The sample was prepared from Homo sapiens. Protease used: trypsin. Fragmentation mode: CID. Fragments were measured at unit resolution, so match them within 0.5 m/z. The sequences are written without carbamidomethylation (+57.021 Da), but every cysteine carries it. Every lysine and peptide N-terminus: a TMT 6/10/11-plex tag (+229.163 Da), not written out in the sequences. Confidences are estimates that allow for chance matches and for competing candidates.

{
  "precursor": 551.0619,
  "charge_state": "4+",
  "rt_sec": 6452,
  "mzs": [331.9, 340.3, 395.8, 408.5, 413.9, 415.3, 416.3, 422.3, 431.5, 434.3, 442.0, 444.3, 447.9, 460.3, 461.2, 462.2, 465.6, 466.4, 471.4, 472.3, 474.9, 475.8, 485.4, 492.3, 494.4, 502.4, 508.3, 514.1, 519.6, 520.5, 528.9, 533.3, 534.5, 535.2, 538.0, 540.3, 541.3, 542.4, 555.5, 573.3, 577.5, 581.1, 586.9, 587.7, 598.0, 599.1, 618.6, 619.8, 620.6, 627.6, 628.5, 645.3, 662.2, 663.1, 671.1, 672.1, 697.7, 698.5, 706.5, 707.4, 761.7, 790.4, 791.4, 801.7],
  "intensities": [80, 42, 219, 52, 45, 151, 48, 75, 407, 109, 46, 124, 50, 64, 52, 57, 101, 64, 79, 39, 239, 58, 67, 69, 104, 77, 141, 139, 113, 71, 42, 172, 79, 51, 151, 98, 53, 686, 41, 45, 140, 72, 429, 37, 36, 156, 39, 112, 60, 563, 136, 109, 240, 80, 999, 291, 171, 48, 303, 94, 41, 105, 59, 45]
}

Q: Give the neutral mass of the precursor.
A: It is 2200.218 Da, since (m/z − 1.00728) × 4 gives that value.

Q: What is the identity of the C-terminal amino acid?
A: Arginine, symbol R.

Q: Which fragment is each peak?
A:
y4	444.3
y11++	599.1
y12++ +G	627.6
y13++ +S	671.1
y14++ +A	706.5
y15+++ +Q	514.1
b2 +GF	434.3
b5 +LDQ	790.4
b6++ +A	431.5
b9-H2O++	538.0
b5 iso1	791.4

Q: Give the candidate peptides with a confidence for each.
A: GFLDQASGSAVLLLRPGDR (confidence 0.99)

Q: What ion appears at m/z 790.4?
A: Peak at m/z 790.4, assigned b5: the first 5 residues (GFLDQ), charge 1+.